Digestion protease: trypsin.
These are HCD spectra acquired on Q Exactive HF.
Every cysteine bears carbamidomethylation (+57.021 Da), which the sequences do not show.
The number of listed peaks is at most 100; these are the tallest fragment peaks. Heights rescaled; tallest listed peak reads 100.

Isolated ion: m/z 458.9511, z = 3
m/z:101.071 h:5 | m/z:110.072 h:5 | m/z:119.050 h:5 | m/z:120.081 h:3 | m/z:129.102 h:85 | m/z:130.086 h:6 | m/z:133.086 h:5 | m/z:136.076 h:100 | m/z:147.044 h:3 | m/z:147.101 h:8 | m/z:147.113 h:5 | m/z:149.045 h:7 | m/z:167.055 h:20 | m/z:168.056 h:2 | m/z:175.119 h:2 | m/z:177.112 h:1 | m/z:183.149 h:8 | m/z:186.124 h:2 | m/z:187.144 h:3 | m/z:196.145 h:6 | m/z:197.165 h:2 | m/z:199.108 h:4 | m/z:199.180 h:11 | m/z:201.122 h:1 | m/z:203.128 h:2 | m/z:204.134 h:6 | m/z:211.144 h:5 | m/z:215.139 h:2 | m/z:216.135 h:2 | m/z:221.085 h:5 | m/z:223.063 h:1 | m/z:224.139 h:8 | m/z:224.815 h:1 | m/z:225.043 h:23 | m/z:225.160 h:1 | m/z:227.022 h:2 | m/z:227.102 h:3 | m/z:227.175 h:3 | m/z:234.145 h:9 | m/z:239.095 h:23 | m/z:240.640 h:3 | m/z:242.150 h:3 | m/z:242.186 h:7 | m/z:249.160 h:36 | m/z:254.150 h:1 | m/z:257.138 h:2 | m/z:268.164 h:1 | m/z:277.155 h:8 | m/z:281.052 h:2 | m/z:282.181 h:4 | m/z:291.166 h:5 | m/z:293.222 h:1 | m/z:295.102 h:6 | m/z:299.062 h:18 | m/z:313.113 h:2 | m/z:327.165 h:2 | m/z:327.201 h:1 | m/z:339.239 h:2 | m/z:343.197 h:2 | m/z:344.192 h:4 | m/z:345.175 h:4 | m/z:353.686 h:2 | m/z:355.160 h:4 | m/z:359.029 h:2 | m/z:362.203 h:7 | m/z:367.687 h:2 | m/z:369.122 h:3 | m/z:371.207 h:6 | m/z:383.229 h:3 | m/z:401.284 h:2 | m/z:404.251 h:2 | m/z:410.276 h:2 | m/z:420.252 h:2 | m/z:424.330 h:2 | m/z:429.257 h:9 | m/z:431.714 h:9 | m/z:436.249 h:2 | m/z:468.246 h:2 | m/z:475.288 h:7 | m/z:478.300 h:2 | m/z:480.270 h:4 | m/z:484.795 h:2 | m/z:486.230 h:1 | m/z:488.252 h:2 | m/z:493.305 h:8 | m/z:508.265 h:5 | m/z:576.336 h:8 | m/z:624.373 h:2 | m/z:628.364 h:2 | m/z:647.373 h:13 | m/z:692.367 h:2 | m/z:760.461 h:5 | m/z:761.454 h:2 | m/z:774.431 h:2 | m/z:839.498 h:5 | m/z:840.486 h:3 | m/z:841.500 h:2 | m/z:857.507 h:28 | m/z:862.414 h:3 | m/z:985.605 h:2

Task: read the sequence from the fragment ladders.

Neutral precursor mass: 1373.831 Da, from m/z 458.9511 at charge 3+.

y ladder, read from the C-terminal end, beginning with water plus a proton (19.018):
y1 147.113: +128.095 = K
y2 234.145: +87.032 = S
y3 362.203: +128.058 = Q
y4 475.288: +113.085 = L/I
y5 576.336: +101.048 = T
y6 647.373: +71.037 = A
y7 760.461: +113.088 = L/I
y8 857.507: +97.046 = P
y9 985.605: +128.098 = K
Delta mass, final y ion to intact peptide (MH+): 389.23 = a gap, not read here

The steps fix [gap 389.23]KPLATLQSK, where a mass stands for residues that they leave open. L is written for L/I.

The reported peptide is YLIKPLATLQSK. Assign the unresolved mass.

389.23: YLI, 389.231 by calculation
Calculated mass 1373.828 Da; observed 1373.831 Da.

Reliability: 99%
Interpreted peaks:
ion	m/z
imm Y	136.076
y1-H2O	129.102
a2	249.160
y8	857.507
y6	647.373
y2	234.145
y8²⁺	429.257
y5	576.336
b2	277.155
y9²⁺	493.305
y4	475.288
y3	362.203
y1-NH3	130.086
y1	147.113
imm Q	101.071
y8-H2O	839.498
y7	760.461
y3-NH3	345.175
y3-H2O	344.192
int(PLA)	282.181
y8-NH3	840.486
int(PLAT)	383.229
y8-H2O²⁺	420.252
int(KPLA)	410.276
y9-NH3²⁺	484.795
int(PLATLQ)	624.373
y2-H2O	216.135
int(TLQ)	343.197
int(IKP)	339.239
y9	985.605